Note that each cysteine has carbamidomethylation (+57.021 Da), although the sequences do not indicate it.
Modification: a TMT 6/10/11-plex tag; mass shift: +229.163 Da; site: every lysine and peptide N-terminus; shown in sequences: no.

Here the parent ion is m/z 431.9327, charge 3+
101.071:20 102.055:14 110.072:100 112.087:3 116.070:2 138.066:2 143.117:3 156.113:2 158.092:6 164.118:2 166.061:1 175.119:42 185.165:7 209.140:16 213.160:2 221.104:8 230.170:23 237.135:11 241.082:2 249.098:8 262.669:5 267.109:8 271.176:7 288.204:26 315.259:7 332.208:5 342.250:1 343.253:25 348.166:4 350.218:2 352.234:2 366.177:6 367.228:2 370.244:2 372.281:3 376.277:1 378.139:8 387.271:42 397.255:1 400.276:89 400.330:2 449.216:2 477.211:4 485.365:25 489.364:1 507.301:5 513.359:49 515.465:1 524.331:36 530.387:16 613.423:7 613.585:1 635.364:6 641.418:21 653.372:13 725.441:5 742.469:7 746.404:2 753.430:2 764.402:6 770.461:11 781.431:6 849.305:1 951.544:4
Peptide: LGLQEHVIR
Match probability: 0.99
Modifications: only the fixed ones
Calculated monoisotopic mass: 1292.7768 Da
Precursor error: -0.4 ppm
Matched intensity: 89%
Bonds covered: 8 of 8
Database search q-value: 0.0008
Species: Homo sapiens
Measured neutral mass: 1292.776 Da
Residues the ladder does not order: none
Fragment assignments: 175.119 = y1, 288.204 = y2, 387.271 = y3, 524.331 = y4, 262.669 = y4^2+, 653.372 = y5, 781.431 = y6, 951.544 = y8, 343.253 = b1, 400.276 = b2, 513.359 = b3, 641.418 = b4, 770.461 = b5, 158.092 = y1-NH3, 271.176 = y2-NH3, 370.244 = y3-NH3, 507.301 = y4-NH3, 635.364 = y5-H2O, 764.402 = y6-NH3, 753.430 = b5-NH3, 315.259 = a1, 372.281 = a2, 485.365 = a3, 613.423 = a4, 742.469 = a5, 185.165 = int VI-CO, 209.140 = int HV-CO, 213.160 = int VI, 237.135 = int HV, 249.098 = int EH-H2O, 267.109 = int EH, 348.166 = int EHV-H2O, 350.218 = int HVI, 366.177 = int EHV, 101.071 = Q immonium, 102.055 = E immonium, 110.072 = H immonium, 112.087 = R-NH3 immonium, 230.170 = cleaved tag

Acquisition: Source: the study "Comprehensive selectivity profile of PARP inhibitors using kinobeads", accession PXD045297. The sample under study is from Homo sapiens. Lysate mix (HEK293, K-562, placenta, HepG2) incubated with kinobeads and inhibitor dose series (30 uM start, 5-fold dilution); TMT labelled, no offline fractionation, Orbitrap LC-MS/MS. The sample: material: lysate mix of HEK293, K-562, HepG2 cells and placenta; method: kinobeads pull-down, TMT labelled. Digestion protease: trypsin.